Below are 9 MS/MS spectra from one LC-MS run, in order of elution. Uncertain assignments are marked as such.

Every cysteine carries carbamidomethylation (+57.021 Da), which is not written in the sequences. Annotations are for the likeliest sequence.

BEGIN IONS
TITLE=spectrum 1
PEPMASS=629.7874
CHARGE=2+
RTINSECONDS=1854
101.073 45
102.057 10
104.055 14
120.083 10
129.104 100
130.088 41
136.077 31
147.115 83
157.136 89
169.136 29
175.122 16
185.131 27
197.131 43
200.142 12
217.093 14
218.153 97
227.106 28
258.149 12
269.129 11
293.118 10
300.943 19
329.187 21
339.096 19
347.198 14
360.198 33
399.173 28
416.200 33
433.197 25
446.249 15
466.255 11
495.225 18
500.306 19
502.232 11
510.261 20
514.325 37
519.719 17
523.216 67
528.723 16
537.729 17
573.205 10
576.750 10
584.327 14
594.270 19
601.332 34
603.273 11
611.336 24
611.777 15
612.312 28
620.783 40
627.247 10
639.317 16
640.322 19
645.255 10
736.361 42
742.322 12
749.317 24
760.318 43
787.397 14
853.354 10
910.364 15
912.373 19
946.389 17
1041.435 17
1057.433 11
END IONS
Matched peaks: 101.073: imm Q | 102.057: imm E | 129.104: y(1)-H2O | 130.088: y(1)-NH3 | 136.077: imm Y | 147.115: y(1) | 157.136: a(2) | 185.131: b(2) | 200.142: y(2)-H2O | 218.153: y(2) | 227.106: int(PE) | 293.118: int(EY) | 329.187: y(3)-H2O | 347.198: y(3) | 495.225: a(5) | 510.261: y(4) | 523.216: b(5) | 528.723: y(9)-H2O²⁺ | 537.729: y(9)²⁺ | 594.270: y(10)²⁺ | 620.783: p-H2O²⁺ | 736.361: y(6) | 749.317: b(7) | 912.373: b(8) | 946.389: y(8) | 1041.435: b(9)
Candidates:
#1 ALQGEPEYEAK with an aluminium ion in place of three protons (+23.958 Da); the site is not settled - good

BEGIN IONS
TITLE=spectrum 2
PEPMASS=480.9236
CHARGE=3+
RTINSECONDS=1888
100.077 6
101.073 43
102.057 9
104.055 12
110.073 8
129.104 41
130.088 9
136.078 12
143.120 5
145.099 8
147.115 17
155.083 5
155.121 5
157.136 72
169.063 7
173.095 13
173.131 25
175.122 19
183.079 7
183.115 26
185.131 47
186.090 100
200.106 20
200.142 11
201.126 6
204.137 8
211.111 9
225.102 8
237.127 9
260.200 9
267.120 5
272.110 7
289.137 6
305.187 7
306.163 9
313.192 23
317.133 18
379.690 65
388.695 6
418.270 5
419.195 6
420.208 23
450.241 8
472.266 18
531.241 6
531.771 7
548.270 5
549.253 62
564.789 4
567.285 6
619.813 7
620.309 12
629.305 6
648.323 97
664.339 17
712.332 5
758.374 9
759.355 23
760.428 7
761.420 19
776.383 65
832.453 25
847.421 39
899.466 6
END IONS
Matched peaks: 101.073: imm Q | 102.057: imm E | 110.073: imm H | 129.104: y(1)-H2O | 130.088: y(1)-NH3 | 147.115: y(1) | 157.136: a(2) | 185.131: b(2) | 260.200: y(2) | 313.192: b(3) | 564.789: y(10)²⁺ | 619.813: y(11)-H2O²⁺ | 620.309: y(11)-NH3²⁺ | 664.339: y(12)²⁺
Candidates:
#1 IAQAN[Deamidated]HTSVEELK - tentative

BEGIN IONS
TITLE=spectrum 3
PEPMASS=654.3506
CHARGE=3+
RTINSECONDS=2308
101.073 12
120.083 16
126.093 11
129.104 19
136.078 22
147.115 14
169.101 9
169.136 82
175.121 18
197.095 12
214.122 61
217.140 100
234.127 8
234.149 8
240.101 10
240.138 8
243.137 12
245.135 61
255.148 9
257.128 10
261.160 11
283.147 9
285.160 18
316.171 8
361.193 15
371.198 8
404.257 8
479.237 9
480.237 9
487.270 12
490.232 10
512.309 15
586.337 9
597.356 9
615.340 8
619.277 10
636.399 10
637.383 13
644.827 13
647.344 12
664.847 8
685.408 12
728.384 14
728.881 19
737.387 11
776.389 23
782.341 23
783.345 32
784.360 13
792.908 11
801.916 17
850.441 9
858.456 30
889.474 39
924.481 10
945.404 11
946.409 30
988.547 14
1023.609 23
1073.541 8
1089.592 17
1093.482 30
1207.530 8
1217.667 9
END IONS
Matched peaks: 101.073: imm Q | 129.104: y(1)-H2O | 147.115: y(1) | 217.140: a(2) | 245.135: b(2) | 371.198: int(IEQ) | 404.257: y(3) | 487.270: b(4) | 647.344: y(5) | 664.847: y(11)-NH3²⁺ | 728.384: y(12)-H2O²⁺ | 728.881: y(12)-NH3²⁺ | 737.387: y(12)²⁺ | 776.389: y(6) | 792.908: y(13)-H2O²⁺ | 801.916: y(13)²⁺ | 858.456: y(14)²⁺ | 889.474: y(7) | 988.547: y(8) | 1089.592: y(9)
Candidates:
#1 LMIEQQQTVIENEKEK as its M+1 isotope - firm
Modifications: none | Monoisotopic mass: 1958.9983 Da | Order not shown by the fragments: L1-M2, N12-E13, K14-E15

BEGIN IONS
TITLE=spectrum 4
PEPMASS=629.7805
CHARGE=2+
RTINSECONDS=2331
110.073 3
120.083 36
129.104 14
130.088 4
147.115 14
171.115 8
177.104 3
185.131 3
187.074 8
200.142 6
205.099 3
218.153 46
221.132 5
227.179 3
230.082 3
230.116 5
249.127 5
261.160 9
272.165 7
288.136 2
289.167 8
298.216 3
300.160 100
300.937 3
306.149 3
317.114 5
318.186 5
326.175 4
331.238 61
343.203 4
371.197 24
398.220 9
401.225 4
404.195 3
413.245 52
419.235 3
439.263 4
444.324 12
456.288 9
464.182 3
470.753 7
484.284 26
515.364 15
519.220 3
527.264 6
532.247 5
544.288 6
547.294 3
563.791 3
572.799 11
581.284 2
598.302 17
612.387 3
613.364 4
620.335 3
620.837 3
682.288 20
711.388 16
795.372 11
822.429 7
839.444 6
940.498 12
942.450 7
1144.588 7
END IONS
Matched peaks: 120.083: imm F | 289.167: y(2) | 317.114: b(3) | 404.195: y(3) | 464.182: b(4) | 519.220: y(4) | 682.288: y(5) | 795.372: y(6) | 942.450: y(7)
Candidates:
#1 SN[Deamidated]NFIYDDNR - fair
#2 SNN[Deamidated]FIYDDNR - speculative

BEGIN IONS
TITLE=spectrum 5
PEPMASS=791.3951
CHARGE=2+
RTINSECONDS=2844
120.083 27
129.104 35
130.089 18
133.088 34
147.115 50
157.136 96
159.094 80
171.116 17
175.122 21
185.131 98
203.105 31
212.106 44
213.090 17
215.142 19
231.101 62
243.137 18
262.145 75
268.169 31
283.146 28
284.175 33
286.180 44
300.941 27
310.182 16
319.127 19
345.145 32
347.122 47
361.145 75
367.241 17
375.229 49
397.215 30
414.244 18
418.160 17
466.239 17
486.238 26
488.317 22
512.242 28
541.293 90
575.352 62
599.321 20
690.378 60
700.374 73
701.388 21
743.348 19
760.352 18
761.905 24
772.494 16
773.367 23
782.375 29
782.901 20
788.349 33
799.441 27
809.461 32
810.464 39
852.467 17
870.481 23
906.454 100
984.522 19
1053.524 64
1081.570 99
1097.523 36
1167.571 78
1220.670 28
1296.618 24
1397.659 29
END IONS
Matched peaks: 120.083: imm F | 129.104: y(1)-H2O | 130.089: y(1)-NH3 | 147.115: y(1) | 157.136: a(2) | 185.131: b(2) | 262.145: y(2) | 268.169: b(3)-H2O | 286.180: b(3) | 345.145: int(TEN) | 375.229: y(3) | 397.215: b(4)-H2O | 488.317: y(4) | 512.242: b(5)-NH3 | 575.352: y(5) | 690.378: y(6) | 906.454: y(8) | 1053.524: y(9) | 1167.571: y(10) | 1296.618: y(11) | 1397.659: y(12)
Candidates:
#1 ALTENFDTN[Deamidated]SIIDK - firm
Modifications: deamidation on N9 | Monoisotopic mass: 1580.7570 Da | Precursor mass error: +11.8 ppm | Order not shown by the fragments: A1-L2, D7-T8

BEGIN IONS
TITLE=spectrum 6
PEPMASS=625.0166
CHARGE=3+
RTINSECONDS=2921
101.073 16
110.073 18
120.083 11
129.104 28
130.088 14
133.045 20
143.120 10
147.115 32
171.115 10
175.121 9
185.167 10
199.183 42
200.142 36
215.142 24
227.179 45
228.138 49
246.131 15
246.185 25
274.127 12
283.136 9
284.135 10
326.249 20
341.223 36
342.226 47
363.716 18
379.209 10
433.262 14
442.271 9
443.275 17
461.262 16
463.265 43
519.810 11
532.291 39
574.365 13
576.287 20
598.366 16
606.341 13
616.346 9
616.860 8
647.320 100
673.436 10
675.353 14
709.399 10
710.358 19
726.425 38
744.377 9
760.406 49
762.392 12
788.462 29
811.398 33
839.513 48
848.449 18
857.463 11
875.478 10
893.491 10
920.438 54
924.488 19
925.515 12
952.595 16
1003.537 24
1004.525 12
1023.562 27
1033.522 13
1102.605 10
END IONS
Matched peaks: 101.073: imm Q | 133.045: imm C(cam) | 175.121: y(1) | 363.716: b(6)²⁺ | 532.291: y(5) | 598.366: b(5) | 647.320: y(6) | 709.399: b(6)-NH3 | 726.425: b(6) | 760.406: y(7) | 839.513: b(7) | 920.438: y(8) | 952.595: b(8) | 1033.522: y(9)
Candidates:
#1 KLENIQIICLN[Deamidated]GAQTR as its M+1 isotope - fair

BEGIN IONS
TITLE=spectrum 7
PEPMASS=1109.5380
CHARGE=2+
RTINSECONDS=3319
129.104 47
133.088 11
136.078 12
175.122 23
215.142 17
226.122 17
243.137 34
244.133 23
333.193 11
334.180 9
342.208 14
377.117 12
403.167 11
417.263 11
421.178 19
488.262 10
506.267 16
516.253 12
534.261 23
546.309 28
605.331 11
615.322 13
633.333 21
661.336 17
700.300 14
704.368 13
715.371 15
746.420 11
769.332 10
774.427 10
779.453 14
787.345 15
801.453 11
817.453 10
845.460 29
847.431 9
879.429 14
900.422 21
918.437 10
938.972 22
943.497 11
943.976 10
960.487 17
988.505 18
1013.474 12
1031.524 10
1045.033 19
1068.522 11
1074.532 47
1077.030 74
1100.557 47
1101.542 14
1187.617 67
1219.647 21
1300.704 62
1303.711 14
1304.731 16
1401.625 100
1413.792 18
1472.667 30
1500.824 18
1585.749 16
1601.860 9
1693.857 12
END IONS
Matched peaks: 136.078: imm Y | 334.180: int(YGI) | 403.167: b(4)-H2O | 421.178: b(4) | 506.267: a(5) | 516.253: b(5)-H2O | 534.261: b(5) | 615.322: b(6)-H2O | 633.333: b(6) | 746.420: b(7) | 817.453: b(8) | 1187.617: b(11)-H2O | 1401.625: y(12) | 1472.667: y(13) | 1585.749: y(14)
Candidates:
#1 EAYGIVLAPQYSGFSTQSYH - good
Modifications: none | Monoisotopic mass: 2217.0378 Da | Precursor mass error: +10.6 ppm | Order not shown by the fragments: E1-G4, P9-H20

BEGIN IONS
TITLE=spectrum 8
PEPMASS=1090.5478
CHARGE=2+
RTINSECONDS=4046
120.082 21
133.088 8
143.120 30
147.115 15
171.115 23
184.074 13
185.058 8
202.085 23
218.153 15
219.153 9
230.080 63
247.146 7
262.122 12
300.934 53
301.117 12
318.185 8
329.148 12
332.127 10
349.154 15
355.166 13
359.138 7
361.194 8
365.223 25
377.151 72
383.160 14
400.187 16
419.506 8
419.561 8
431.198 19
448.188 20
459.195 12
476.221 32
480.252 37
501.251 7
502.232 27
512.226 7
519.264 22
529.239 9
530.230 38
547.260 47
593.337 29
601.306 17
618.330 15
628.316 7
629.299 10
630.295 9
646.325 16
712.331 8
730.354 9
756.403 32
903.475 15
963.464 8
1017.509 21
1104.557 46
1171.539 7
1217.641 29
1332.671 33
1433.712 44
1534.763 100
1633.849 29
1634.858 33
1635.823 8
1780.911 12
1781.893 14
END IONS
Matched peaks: 120.082: imm F | 143.120: a(2) | 147.115: y(1) | 171.115: b(2) | 184.074: int(SN-H2O) | 202.085: int(SN) | 218.153: y(2) | 219.153: int(FV-CO) | 230.080: int(N[Deamidated]N) | 247.146: int(FV) | 262.122: int(NF) | 329.148: int(VN[Deamidated]N) | 349.154: int(SNF) | 361.194: int(NFV) | 365.223: y(3) | 377.151: int(N[Deamidated]NF) | 383.160: b(4)-NH3 | 400.187: b(4) | 476.221: int(VN[Deamidated]NF) | 480.252: y(4) | 519.264: a(5) | 530.230: b(5)-NH3 | 547.260: b(5) | 593.337: y(5) | 618.330: a(6) | 628.316: b(6)-H2O | 629.299: b(6)-NH3 | 646.325: b(6) | 730.354: b(7)-NH3 | 756.403: y(6) | 903.475: y(7) | 963.464: b(9) | 1017.509: y(8) | 1104.557: y(9) | 1217.641: y(10) | 1332.671: y(11) | 1433.712: y(12) | 1534.763: y(13) | 1633.849: y(14) | 1634.858: y(14) 13C | 1780.911: y(15)
Candidates:
#1 AVN[Deamidated]NFVTTDLSNFYLDFAK - good
#2 AVNN[Deamidated]FVTTDLSNFYLDFAK - speculative
Modifications: deamidation on N3 | Monoisotopic mass: 2179.0474 Da | Precursor mass error: +15.4 ppm | Order not shown by the fragments: A1-V2, N3-N4

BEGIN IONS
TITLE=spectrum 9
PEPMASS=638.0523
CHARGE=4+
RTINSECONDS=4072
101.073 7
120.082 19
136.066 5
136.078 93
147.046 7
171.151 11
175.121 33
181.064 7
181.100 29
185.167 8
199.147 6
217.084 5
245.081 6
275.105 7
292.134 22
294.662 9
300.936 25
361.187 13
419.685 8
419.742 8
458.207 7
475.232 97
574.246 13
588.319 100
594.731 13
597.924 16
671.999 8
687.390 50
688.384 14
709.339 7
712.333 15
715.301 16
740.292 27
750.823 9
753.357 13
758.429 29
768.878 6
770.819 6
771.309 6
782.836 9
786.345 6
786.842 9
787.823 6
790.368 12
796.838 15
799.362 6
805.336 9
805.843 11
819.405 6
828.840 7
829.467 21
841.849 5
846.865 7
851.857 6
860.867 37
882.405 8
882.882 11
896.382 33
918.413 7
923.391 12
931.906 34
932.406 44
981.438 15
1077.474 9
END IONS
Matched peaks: 101.073: imm Q | 120.082: imm F | 136.078: imm Y | 175.121: y(1) | 181.100: y(3)²⁺ | 217.084: int(DE-CO) | 245.081: int(DE) | 275.105: b(2)-NH3 | 292.134: b(2) | 294.662: y(5)²⁺ | 361.187: y(3) | 458.207: y(4)-NH3 | 475.232: y(4) | 588.319: y(5) | 687.390: y(6) | 712.333: y(13)²⁺ | 758.429: y(7) | 768.878: y(14)²⁺ | 819.405: y(15)²⁺ | 829.467: y(8)
Candidates:
#1 YQDETGAFTIAEDLQAAVINADR + a calcium ion in place of two protons (+37.947 Da) (site open) - good

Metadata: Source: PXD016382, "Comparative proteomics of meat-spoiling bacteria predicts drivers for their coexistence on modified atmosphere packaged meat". The sample: material: bacterial cells; medium: meat simulation medium; time: exponential growth phase. The peptides result from digestion with trypsin. The measurements used Q Exactive HF-X as the mass spectrometer and HCD for fragmentation.